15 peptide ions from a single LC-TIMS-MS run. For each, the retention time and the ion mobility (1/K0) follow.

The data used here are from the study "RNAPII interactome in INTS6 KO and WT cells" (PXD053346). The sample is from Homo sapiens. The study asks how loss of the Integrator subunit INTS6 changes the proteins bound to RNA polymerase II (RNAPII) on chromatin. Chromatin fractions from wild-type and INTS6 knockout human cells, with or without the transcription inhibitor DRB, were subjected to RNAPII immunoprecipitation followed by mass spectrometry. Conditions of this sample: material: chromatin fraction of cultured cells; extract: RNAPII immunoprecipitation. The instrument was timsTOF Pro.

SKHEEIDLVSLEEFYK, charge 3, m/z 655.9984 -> 1/K0 0.835, RT 31.7 min
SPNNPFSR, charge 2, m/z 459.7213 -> 1/K0 0.793, RT 14.8 min
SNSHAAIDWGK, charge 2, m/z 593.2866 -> 1/K0 0.900, RT 13.3 min
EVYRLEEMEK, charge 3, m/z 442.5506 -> 1/K0 0.769, RT 17.1 min
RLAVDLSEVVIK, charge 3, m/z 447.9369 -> 1/K0 0.772, RT 29.3 min
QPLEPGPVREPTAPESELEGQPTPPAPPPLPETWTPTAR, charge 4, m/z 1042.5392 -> 1/K0 1.007, RT 33.2 min
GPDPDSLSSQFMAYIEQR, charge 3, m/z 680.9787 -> 1/K0 0.891, RT 42.0 min
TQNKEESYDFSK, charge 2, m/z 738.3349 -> 1/K0 0.956, RT 10.8 min
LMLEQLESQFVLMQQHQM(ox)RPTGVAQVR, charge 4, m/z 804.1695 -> 1/K0 0.959, RT 37.1 min
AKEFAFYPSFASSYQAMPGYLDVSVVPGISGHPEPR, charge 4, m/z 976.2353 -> 1/K0 1.126, RT 40.5 min
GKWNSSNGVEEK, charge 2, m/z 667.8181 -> 1/K0 0.928, RT 7.7 min
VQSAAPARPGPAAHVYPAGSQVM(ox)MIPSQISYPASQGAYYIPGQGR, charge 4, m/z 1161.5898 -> 1/K0 1.009, RT 31.2 min
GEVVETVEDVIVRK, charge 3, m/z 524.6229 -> 1/K0 0.782, RT 29.2 min
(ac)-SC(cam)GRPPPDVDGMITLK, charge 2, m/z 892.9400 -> 1/K0 1.077, RT 28.4 min
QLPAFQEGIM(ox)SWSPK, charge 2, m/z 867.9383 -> 1/K0 1.077, RT 32.0 min